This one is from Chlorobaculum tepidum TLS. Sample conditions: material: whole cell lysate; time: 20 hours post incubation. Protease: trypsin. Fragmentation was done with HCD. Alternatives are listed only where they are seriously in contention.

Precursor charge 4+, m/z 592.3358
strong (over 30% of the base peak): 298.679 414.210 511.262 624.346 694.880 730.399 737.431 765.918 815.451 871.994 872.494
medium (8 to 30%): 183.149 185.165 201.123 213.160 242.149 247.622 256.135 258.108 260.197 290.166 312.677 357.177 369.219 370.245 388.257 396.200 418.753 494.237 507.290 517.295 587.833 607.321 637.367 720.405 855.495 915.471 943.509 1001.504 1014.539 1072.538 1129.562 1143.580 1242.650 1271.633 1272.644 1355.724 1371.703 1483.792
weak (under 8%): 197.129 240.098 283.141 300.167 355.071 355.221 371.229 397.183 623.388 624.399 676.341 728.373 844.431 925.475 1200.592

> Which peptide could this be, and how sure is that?
NGKNPILVAADVYRPAAVEQLK
P(correct): 0.99

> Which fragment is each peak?
y(2)+ 260.20, y(3)+ 388.26, y(4)+ 517.30, y(8)+ 855.50, y(10)++ 587.83, y(11)++ 637.37, y(12)++ 694.88, y(13)++ 730.40, y(14)++ 765.92, y(15)++ 815.45, y(16)++ 871.99, b(3)+ 300.17, b(4)+ 414.21, b(5)+ 511.26, b(5)++ 256.14, b(6)+ 624.35, b(6)++ 312.68, b(7)+ 737.43, b(7)++ 369.22, b(8)++ 418.75, b(13)+ 1355.72, y(3)-H2O+ 370.25, y(3)-NH3+ 371.23, b(3)-NH3+ 283.14, b(4)-H2O+ 396.20, b(4)-NH3+ 397.18, b(5)-NH3+ 494.24, b(5)-NH3++ 247.62, b(6)-NH3+ 607.32, b(7)-NH3+ 720.41, int. LV-CO 185.17, int. LV 213.16, int. EQ-H2O 240.10, int. QL 242.15, int. EQ 258.11, int. VEQ 357.18, y(16)++ M+1 872.49

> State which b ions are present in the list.
b3, b4, b5, b6, b7, b8 and b13.

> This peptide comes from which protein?
Signal recognition particle protein (ffh, Q8KD87), residues 128 to 149.

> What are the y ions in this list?
y2, y3, y4, y8, y10, y11, y12, y13, y14, y15 and y16.